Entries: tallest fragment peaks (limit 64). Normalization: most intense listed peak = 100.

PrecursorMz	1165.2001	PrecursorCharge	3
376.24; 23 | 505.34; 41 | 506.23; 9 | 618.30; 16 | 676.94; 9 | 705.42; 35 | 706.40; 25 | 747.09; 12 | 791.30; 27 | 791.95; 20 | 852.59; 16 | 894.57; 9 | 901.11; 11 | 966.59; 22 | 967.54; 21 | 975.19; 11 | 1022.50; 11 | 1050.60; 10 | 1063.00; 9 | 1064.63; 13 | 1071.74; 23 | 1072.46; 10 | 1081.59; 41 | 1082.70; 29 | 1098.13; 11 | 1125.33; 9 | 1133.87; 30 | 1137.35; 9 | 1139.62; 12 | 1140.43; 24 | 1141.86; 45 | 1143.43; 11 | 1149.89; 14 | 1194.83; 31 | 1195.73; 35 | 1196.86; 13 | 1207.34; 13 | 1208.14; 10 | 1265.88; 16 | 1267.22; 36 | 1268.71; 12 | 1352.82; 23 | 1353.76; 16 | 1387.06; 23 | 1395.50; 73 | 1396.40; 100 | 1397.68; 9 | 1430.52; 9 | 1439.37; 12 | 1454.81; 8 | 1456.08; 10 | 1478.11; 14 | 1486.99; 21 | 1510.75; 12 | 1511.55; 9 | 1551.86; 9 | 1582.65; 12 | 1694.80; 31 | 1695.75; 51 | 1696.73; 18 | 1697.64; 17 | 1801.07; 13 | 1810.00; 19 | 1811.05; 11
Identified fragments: 376.24 y1; 505.34 y2; 618.30 y3; 705.42 y4; 852.59 y5; 966.59 y6; 1081.59 y7; 1194.83 y8; 1265.88 y9; 1352.82 y10; 676.94 y10 2+; 1139.62 b8; 1510.75 b11; 1694.80 b13; 1071.74 b17 2+; 1207.34 b20 2+; 1064.63 y7-NH3; 1141.86 b19-H2O 2+; 1395.50 b10 or b23 2+; 506.23 y2 isotope; 1082.70 y7 isotope; 1353.76 y10 isotope
Peptide candidates: {"[TMT6plex]-NADM[Oxidation]SEDMQQDAIDC[Carbamidomethyl]ATSALDNFSIEK[TMT6plex]": "toss-up", "[TMT6plex]-NADMSEDM[Oxidation]QQDAIDC[Carbamidomethyl]ATSALDNFSIEK[TMT6plex]": "long shot"}
The site of the modification is ambiguous.
Source protein: Dynein light chain LC6 (PAPYR_5706, A0ABQ8UJB2)
Neutral mass: 3492.578 Da

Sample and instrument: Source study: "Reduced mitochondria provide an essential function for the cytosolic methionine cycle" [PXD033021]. Material from Paratrimastix pyriformis was analysed. Protease: trypsin. These are CID spectra acquired on Orbitrap Fusion. Fragment masses are of low resolution, good to about 0.5 m/z.